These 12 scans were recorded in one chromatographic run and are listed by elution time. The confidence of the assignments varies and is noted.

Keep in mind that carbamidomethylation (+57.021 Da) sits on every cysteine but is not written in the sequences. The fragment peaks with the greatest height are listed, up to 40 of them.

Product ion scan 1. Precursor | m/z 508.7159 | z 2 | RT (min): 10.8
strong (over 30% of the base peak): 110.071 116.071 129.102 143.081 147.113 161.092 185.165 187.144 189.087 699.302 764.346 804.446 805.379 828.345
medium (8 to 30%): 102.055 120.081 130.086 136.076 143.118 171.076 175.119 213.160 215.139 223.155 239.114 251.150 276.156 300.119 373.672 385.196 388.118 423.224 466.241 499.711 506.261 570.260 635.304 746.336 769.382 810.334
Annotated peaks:
828.345 y6
129.102 y1-18
161.092 a2
764.346 y6-64
147.113 y1
699.302 y5
189.087 b2
171.076 b2-18
120.081 imm(F)
130.086 y1-17
423.224 y3
570.260 y4
635.304 y5-64
810.334 y6-18
102.055 imm(E)
506.261 y4-64
300.119 b3-18
276.156 y2
499.711 prec-18^2+
Top hit: STEEM[Oxidation]FEK [0.99]
PTMs: oxidation on M5
Share of listed intensity explained: 47%
Backbone bonds with an ion: 6 of 7
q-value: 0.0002
Residues whose order the peaks leave open: S1-T2

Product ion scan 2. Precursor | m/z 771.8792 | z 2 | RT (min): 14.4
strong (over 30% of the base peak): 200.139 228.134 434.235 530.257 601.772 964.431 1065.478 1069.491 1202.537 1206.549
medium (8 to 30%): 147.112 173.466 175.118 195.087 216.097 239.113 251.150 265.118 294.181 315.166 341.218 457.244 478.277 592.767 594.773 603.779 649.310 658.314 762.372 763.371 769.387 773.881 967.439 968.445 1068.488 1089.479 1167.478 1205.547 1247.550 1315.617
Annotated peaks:
200.139 a2
1065.478 y10
228.134 b2
1202.537 y11
434.235 y4
964.431 y9
601.772 y11^2+
251.150 internal IH
592.767 y11-18^2+
175.118 y1
341.218 b3
763.371 prec-17^2+
762.372 y7
239.113 internal HT
478.277 b4
1315.617 y12
649.310 y12-18^2+
658.314 y12^2+
Top hit: NIIHTSDNVDSATR [0.99]
PTMs: none
Share of listed intensity explained: 60%
Backbone bonds with an ion: 7 of 13
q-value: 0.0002
Residues whose order the peaks leave open: N1-I2, S6-D7, N8-D10, S11-T13

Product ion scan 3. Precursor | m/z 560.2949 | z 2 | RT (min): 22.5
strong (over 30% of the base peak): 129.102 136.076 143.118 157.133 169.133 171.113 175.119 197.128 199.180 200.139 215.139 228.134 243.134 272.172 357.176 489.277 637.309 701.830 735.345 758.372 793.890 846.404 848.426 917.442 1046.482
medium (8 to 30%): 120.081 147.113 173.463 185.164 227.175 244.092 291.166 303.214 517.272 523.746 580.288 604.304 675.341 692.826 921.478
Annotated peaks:
848.426 y8
129.102 y1-18
735.345 y7
147.113 y1
291.166 y3
Top hit: SAILNVACSGK [0.90]
PTMs: only the fixed ones
Share of listed intensity explained: 10%
Backbone bonds with an ion: 4 of 10
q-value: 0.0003
Residues whose order the peaks leave open: S1-I3, N5-C8, S9-G10

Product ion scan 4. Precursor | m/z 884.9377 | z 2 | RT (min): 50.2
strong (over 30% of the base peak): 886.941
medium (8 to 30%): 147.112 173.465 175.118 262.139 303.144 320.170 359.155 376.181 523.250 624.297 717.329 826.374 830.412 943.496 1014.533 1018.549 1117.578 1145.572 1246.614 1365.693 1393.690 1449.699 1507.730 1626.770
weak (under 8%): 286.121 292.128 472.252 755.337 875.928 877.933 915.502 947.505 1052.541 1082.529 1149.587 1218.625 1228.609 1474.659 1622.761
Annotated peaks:
717.329 b6
376.181 y3
303.144 b2-17
262.139 y2
1014.533 b9
943.496 b8
147.112 y1
1145.572 b10
830.412 b7
320.170 b2
359.155 y3-17
523.250 y4
624.297 y5
1246.614 b11
1117.578 a10
1365.693 a12
826.374 y7
1507.730 b13
1449.699 y13
1393.690 b12
1228.609 b11-18
1218.625 a11
915.502 a8
1622.761 b14
875.928 prec-18^2+
472.252 b8^2+
1052.541 y9
755.337 y6
Top hit: YRPNADIIAMTFNDK [0.99]
PTMs: none
Share of listed intensity explained: 68%
Backbone bonds with an ion: 10 of 14
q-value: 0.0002
Residues whose order the peaks leave open: Y1-R2, P3-D6

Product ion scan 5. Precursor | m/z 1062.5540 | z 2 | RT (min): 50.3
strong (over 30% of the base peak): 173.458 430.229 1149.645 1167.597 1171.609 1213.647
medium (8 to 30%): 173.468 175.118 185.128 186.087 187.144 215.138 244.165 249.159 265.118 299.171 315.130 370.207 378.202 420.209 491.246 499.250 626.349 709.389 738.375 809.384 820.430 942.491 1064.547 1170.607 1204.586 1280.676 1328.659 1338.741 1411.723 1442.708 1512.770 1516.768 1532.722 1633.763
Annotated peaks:
1167.597 y11
430.229 y4
626.349 y6
1280.676 y12
942.491 y9
1512.770 y14
499.250 b5
315.130 internal NAE
1411.723 y13
709.389 y7-18
299.171 b3
185.128 b2
370.207 b4
Top hit: LANAELTMIPQNTTPVPADK [0.99]
PTMs: none
Share of listed intensity explained: 40%
Backbone bonds with an ion: 11 of 19
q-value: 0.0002
Residues whose order the peaks leave open: L1-A2, P10-Q11, N12-T14, P15-V16, P17-K20

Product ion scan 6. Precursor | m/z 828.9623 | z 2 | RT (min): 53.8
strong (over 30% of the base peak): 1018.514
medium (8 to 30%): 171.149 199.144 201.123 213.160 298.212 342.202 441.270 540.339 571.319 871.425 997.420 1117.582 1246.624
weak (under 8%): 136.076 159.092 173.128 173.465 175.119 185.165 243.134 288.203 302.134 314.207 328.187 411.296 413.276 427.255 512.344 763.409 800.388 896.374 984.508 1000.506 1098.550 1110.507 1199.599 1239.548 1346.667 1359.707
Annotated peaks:
1018.514 y10
298.212 b3
441.270 internal VVLE
1117.582 y11
199.144 b2
540.339 b5
342.202 internal VLE
1246.624 y12
171.149 a2
213.160 internal VL
243.134 internal LE
1359.707 y13
411.296 b4
185.165 internal VL-28
175.119 y1
512.344 a5
288.203 y2
1000.506 y10-18
Top hit: VVVLEVPSSGSVSELR [0.90]
PTMs: none
Share of listed intensity explained: 67%
Backbone bonds with an ion: 7 of 15
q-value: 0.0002
Residues whose order the peaks leave open: P7-E14

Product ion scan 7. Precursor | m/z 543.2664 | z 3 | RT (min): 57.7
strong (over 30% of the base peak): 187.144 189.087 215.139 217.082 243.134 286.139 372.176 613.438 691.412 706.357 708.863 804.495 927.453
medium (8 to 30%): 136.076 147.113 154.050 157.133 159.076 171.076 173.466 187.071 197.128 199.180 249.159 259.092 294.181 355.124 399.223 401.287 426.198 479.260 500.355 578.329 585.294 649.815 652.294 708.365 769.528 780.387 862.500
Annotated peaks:
189.087 a2
217.082 b2
706.357 y11^2+
927.453 y7
372.176 internal ELE
147.113 y1
649.815 y10^2+
780.387 y6
585.294 y9^2+
652.294 y5
294.181 y2
Top hit: SELEEIFKDDQFK [0.99]
PTMs: none
Share of listed intensity explained: 35%
Backbone bonds with an ion: 8 of 12
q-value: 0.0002
Residues whose order the peaks leave open: S1-E2, E5-I6, D9-Q11

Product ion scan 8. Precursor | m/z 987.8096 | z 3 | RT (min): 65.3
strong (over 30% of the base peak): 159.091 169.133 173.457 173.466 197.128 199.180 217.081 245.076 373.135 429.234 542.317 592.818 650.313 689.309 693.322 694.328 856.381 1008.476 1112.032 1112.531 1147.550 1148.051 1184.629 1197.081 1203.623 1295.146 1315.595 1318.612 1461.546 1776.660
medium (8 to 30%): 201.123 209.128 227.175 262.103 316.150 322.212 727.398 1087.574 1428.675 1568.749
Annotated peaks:
1203.623 y10
1112.531 y19^2+ isotope
1295.146 y23^2+
1148.051 y20^2+ isotope
245.076 b2
1197.081 y21^2+
159.091 imm(W)
217.081 a2
1147.550 y20^2+
1112.032 y19^2+
650.313 b6-18
373.135 b3
1568.749 y13
Top hit: DEQPVVAGPYTVHSYDPNGAWVLYQR [0.90]
PTMs: none
Share of listed intensity explained: 38%
Backbone bonds with an ion: 7 of 25
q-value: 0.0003
Residues whose order the peaks leave open: D1-E2, P4-V5, G8-H13, S14-D16, P17-R26

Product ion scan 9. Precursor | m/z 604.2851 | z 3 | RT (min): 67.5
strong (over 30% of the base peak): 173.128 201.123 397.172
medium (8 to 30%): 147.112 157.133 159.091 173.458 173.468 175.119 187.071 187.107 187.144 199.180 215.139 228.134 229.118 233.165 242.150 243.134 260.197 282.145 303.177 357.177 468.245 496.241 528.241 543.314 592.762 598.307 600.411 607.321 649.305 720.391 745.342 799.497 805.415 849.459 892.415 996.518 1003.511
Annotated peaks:
397.172 b4-18
649.305 y11^2+
598.307 y6
175.119 y1
496.241 b5-18
528.241 y9^2+
592.762 y10^2+
745.342 y7
892.415 y8
303.177 y3
187.071 b2
282.145 b3-18
Top hit: EGLDVLEYFM[Oxidation]SAHGAR [0.99]
PTMs: oxidation on M10
Share of listed intensity explained: 24%
Backbone bonds with an ion: 9 of 15
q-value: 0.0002
Residues whose order the peaks leave open: E1-G2, L3-V5, S11-H13, G14-A15

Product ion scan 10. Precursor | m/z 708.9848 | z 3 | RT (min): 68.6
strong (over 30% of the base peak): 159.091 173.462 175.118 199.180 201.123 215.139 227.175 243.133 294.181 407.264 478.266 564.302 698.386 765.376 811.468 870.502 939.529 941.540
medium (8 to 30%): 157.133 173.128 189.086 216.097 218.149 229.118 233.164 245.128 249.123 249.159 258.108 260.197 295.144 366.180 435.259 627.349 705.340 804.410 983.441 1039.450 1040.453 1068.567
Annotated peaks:
478.266 y4
407.264 a4
201.123 y2-17
765.376 y7
294.181 a3
564.302 b5
218.149 y2
435.259 b4
1040.453 y10 isotope
1039.450 y10
Top hit: [Gln->pyro-Glu]-QPLLEFSGACGGCGETPYAK [0.90]
PTMs: cyclisation to pyroglutamate on the N-terminus
Share of listed intensity explained: 24%
Backbone bonds with an ion: 6 of 19
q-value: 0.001
Residues whose order the peaks leave open: Q1-L4, F6-C10, G11-C13, G14-T16, P17-Y18, A19-K20

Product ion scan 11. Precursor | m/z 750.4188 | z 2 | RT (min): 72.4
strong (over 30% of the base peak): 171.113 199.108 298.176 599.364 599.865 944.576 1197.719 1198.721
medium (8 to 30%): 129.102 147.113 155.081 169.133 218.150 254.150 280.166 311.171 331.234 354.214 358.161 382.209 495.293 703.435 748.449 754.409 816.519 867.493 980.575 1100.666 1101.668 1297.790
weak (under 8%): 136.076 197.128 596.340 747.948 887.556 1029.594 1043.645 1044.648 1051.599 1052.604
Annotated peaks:
147.113 y1
129.102 y1-18
358.161 b3
1029.594 y10
Top hit: LEDISALNVGDLIK [0.60] or other [0.40]

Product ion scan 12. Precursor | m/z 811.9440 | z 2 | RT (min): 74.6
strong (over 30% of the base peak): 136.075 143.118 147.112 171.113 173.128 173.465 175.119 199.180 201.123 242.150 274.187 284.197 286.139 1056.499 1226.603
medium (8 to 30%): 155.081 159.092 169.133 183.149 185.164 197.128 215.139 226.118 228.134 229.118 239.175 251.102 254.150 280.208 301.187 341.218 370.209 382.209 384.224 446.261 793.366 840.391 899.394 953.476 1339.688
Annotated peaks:
136.075 imm(Y)
284.197 b3
1226.603 y11
171.113 b2
143.118 a2
147.112 y1
1056.499 y9
286.139 internal LGD
446.261 y4
341.218 internal IGLG
228.134 internal GLG
1339.688 y12
Top hit: VAIIGLGDFYQLGEK [0.90]
PTMs: none
Share of listed intensity explained: 41%
Backbone bonds with an ion: 6 of 14
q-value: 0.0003
Residues whose order the peaks leave open: V1-A2, G5-L6, G7-Q11, L12-E14

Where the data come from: Proteins were proteolysed with trypsin. Spectra from Orbitrap Fusion, fragmentation method HCD.